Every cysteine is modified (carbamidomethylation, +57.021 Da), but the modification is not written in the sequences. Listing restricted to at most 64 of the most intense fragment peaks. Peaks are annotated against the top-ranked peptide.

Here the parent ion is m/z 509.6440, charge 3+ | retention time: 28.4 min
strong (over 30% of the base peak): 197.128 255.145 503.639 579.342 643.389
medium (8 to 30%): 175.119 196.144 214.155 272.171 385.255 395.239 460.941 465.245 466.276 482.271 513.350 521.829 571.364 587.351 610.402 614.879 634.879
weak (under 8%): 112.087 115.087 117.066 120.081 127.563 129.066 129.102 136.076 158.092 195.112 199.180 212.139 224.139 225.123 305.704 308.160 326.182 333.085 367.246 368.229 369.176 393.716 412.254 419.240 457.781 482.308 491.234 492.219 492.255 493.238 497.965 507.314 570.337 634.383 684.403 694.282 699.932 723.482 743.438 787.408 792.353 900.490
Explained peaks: 513.350 (y4); 610.402 (y5 +P); 305.704 (y5²⁺); 723.482 (y6 +L); 521.829 (y8²⁺ +YR); 571.364 (y9²⁺ +V); 614.879 (y10²⁺ +S); 643.389 (y11²⁺ +G); 699.932 (y12²⁺ +I); 129.102 (y1-H2O); 634.383 (y11-H2O²⁺); 634.879 (y11-NH3²⁺); 224.139 (b2-H2O); 225.123 (b2-NH3); 369.176 (b4-NH3); 787.408 (b7-NH3); 393.716 (b7-H2O²⁺); 900.490 (b8-NH3); 214.155 (a2); 503.639 (p-H2O³⁺); 195.112 (int(PP)); 367.246 (int(RLP)); 419.240 (int(VYR)); 112.087 (Imm-R-NH3); 136.076 (Imm-Y)
Interpretation: QIGSVYRLPPLRK (high, 99%)
Calculated mass: 1525.9093 Da
Share of listed intensity explained: 45%
Bonds covered: 8 of 12
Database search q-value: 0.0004
Taxon: Homo sapiens
Observed mass: 1525.910 Da
Residues whose order the peaks leave open: Y6-R7, P10-K13

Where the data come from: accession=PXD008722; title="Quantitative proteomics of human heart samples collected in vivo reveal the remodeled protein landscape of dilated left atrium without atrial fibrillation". This sample is of Homo sapiens origin. The sample was digested using trypsin. Recorded with HCD fragmentation (instrument: Q Exactive).